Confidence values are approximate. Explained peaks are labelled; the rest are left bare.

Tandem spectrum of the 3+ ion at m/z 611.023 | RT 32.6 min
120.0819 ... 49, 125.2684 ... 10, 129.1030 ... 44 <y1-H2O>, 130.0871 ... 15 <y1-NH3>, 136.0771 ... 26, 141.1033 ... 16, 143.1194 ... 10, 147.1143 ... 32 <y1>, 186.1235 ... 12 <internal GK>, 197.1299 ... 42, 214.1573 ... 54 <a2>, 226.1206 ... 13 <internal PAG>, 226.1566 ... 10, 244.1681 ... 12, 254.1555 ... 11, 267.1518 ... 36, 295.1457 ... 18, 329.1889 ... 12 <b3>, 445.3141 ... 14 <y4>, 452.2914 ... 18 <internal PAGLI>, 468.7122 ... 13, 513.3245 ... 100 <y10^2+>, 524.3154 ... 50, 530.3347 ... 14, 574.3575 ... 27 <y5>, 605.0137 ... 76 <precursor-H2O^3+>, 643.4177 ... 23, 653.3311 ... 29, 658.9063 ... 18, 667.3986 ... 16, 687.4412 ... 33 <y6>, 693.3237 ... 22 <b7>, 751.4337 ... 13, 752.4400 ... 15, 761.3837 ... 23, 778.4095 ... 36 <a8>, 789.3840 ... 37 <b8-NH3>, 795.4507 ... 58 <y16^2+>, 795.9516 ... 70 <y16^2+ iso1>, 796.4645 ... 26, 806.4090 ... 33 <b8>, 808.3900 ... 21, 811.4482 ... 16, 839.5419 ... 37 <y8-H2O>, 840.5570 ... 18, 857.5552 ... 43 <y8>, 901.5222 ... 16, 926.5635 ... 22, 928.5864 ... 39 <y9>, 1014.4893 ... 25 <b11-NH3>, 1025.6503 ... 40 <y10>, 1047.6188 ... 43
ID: QLSADVGIPAGLIELGKK, carrying a sodium ion in place of a proton (+21.982 Da) at an undetermined site
ID confidence: 0.90
Protein match: L-threonine dehydrogenase (C3Y92_00550, A0A4P6HFU0) | Neutral mass: 1830.047 Da

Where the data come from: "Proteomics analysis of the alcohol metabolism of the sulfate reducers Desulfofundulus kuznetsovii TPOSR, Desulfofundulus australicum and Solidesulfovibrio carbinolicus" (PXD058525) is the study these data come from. Conditions of this sample: material: cells; genotype: wild type; treatment: electron donor: ethanol; dose: 20 mM; medium: sulfate basal medium with cobalt and vitamin B12; time: mid-exponential phase. Peptides were produced with trypsin as the protease. Measured on Orbitrap Exploris 480 (HCD).